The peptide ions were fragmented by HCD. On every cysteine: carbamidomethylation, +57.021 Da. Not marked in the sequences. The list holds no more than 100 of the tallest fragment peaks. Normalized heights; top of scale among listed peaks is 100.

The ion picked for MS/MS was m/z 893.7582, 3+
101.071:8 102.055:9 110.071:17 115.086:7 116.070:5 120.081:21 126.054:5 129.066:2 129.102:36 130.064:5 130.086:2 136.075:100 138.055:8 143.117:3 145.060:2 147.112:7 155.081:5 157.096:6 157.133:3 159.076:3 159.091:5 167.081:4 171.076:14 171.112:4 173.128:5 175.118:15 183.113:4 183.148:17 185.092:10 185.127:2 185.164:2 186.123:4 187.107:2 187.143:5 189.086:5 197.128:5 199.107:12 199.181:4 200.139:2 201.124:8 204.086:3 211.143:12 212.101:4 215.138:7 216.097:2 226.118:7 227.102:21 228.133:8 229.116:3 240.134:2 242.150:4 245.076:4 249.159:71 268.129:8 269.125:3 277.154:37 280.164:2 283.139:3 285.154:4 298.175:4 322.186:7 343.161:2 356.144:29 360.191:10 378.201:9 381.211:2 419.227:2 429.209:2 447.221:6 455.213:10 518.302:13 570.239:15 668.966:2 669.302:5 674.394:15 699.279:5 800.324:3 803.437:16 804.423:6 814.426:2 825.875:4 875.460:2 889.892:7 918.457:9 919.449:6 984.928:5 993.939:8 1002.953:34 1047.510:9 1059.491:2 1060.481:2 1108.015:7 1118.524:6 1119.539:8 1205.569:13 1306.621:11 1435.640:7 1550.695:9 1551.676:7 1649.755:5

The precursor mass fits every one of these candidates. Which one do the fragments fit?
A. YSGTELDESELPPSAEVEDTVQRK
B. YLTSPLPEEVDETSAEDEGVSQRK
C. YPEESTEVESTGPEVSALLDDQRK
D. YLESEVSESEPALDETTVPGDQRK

B fits best. b and y ions matched to peaks: 2 for A, 18 for B, 1 for C and 2 for D.

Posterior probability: 99%
Peak identities: 101.071: Imm-Q; 102.055: Imm-E; 129.102: y1-H2O; 130.086: y1-NH3; 136.075: Imm-Y; 147.112: y1; 157.096: int(GV); 159.076: int(SA); 167.081: int(SP-H2O); 171.076: int(TS-H2O); 183.148: int(PL-CO); 185.092: int(SP); 187.107: int(VS); 187.143: int(LT-CO); 189.086: int(TS); 197.128: int(LT-H2O); 199.107: int(PE-CO); 201.124: int(EV-CO); 211.143: int(PL); 215.138: int(LT); 216.097: int(SQ); 227.102: int(PE); 229.116: int(EV); 245.076: int(DE); 249.159: a2; 277.154: b2; 280.164: int(SPL-H2O); 298.175: int(SPL); 356.144: int(PEE); 360.191: b3-H2O; 378.201: b3; 447.221: b4-H2O; 455.213: int(PEEV); 518.302: y4; 570.239: int(PEEVD); 674.394: y6; 699.279: int(PEEVDE); 803.437: y7; 889.892: y16++; 918.457: y8; 993.939: y18-H2O++; 1002.953: y18++; 1047.510: y9; 1059.491: y19++; 1108.015: y20++; 1118.524: y10; 1205.569: y11; 1306.621: y12; 1435.640: y13; 1550.695: y14; 1649.755: y15